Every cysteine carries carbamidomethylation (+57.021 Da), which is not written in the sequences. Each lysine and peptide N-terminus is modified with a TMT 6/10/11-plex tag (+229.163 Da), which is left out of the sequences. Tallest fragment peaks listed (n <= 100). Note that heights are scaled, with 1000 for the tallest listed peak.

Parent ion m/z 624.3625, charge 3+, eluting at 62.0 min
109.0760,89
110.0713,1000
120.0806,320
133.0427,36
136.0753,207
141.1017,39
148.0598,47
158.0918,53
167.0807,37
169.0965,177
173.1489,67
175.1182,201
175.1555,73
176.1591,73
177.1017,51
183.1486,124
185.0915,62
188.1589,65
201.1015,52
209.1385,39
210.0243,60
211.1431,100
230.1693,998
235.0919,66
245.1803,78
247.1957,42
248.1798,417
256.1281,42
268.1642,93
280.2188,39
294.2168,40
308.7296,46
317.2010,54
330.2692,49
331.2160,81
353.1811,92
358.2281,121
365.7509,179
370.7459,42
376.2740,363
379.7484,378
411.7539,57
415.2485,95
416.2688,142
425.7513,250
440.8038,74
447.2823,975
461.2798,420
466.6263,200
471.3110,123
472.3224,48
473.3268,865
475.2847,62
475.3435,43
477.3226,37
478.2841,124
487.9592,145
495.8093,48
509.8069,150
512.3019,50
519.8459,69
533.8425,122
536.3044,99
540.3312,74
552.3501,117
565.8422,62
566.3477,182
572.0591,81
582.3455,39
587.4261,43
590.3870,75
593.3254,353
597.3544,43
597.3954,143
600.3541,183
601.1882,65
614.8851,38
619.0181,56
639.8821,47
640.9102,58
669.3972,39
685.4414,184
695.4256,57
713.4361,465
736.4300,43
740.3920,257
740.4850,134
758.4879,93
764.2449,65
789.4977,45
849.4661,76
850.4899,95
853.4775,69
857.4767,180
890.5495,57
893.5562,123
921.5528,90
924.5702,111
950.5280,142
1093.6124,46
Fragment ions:
376.2740 → y1
536.3044 → y2
593.3254 → y3
740.3920 → y4
853.4775 → y5
950.5280 → y6
587.4261 → b1
294.2168 → b1 2+
758.4879 → b3
379.7484 → b3 2+
921.5528 → b4
461.2798 → b4 2+
509.8069 → b5 2+
566.3477 → b6 2+
639.8821 → b7 2+
740.4850 → b3-H2O
370.7459 → b3-H2O 2+
893.5562 → a4
120.0806 → immonium F
133.0427 → immonium C(cam)
136.0753 → immonium Y
230.1693 → whole tag
Call: KGNYPLFGCK (prob. 99%)
Formula: C78[13C]12H142N17[15N]3O20S
Precursor error: -4.6 ppm
Cleavages seen: 8 of 9
Protein match: mRNA cap guanine-N(7) methyltransferase (Rnmt, Q9D0L8)
Position in protein: 337-346
Stretches of unproven order: G2-N3

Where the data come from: The sample is from Mus musculus. Recorded for this sample: material: CD4+ T cell blasts; extract: streptavidin affinity purification; mixed: p110δ-AviTag vs control pull-down, unstimulated vs TCR-stimulated. Digestion was done with trypsin. Mass spectrometer Q Exactive Plus, fragmentation HCD.